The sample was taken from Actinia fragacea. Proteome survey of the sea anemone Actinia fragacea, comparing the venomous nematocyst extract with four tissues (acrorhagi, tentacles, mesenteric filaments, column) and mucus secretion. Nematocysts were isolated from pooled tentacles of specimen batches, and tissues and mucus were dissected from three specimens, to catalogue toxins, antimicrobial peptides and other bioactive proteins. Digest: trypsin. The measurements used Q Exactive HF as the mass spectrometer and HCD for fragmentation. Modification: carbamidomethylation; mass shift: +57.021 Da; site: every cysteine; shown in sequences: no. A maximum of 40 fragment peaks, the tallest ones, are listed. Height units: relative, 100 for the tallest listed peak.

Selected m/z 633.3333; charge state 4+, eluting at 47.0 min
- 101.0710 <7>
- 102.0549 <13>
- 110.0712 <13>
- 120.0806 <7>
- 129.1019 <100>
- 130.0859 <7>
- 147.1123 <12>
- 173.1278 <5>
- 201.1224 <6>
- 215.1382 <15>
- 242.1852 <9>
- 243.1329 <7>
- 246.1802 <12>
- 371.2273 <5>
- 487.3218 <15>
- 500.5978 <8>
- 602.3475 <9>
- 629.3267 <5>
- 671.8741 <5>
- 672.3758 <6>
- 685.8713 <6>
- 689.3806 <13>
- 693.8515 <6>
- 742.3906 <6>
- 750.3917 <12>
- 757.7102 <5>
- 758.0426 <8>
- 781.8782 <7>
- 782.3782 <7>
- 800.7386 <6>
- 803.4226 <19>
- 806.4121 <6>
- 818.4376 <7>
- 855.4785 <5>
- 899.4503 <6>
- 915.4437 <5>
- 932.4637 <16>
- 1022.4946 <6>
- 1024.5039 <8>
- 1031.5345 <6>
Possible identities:
1. IKELEELLHQHEVENSDLQVK, secure
Mods: none
Elemental formula: C110H180N30O38
Theoretical neutral mass: 2529.3075 Da
Mass error: -1.3 ppm
Precursor neutral mass: 2529.304 Da
Annotation: y1-H2O at 129.1019, y7 at 803.4226, y8 at 932.4637, y4 at 487.3218, int. EL-CO at 215.1382, immonium E at 102.0549, immonium H at 110.0712, y6 at 689.3806, y1 at 147.1123, y2 at 246.1802, b12^2 at 750.3917, b2 at 242.1852, y5 at 602.3475, b12^3 at 500.5978, y13^2 iso1 at 782.3782, immonium Q at 101.0710, int. EL at 243.1329, y13^2 at 781.8782, y1-NH3 at 130.0859, y20^3 at 806.4121, b17^2 at 1022.4946, y9 at 1031.5345, b11^2 at 685.8713, b6 at 742.3906, b7 at 855.4785, b3 at 371.2273, y8-NH3 at 915.4437